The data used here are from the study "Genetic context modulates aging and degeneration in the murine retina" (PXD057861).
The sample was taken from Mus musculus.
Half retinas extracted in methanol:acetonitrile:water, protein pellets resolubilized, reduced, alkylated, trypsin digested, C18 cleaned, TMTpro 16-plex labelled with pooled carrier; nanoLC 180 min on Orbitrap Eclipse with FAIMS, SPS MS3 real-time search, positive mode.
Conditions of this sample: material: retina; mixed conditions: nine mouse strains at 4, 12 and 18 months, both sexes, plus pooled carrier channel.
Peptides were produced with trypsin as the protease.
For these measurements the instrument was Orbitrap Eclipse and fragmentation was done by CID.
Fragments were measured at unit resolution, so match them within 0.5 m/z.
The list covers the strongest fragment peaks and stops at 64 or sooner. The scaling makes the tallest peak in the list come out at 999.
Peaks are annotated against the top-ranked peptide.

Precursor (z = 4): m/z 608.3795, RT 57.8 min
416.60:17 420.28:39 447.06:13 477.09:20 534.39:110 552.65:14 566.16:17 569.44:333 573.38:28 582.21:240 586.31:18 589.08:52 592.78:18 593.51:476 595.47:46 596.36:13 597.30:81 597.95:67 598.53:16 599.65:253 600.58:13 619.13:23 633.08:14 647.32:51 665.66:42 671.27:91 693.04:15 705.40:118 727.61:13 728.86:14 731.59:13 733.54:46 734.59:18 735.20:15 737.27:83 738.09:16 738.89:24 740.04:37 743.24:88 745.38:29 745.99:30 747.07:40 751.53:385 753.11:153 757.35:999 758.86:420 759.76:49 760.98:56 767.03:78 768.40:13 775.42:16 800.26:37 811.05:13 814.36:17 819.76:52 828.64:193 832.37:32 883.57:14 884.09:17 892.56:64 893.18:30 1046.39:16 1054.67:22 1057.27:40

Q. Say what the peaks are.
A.
mz,ion
743.24,y10 2+
800.26,y11 2+
828.64,y12 2+
892.56,y13 2+
420.28,b1
534.39,b2
647.32,b3
832.37,b5
740.04,b8 2+
753.11,b15 3+
757.35,b4-H2O
671.27,y5 or y15 3+

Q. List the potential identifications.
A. (+304.21)-DNIQGITK(+304.21)PAIRRLAR - 99%

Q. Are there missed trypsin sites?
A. 2, after R12 and R13.

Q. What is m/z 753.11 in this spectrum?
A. The peak at m/z 753.11 is the ion b15 3+, which here means the first 15 residues (DNIQGITKPAIRRLA), charge 3+.

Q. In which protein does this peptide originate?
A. Histone H4 (H4c1, P62806), residues 25 to 40.

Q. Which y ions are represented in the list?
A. y10, y11, y12 and y13.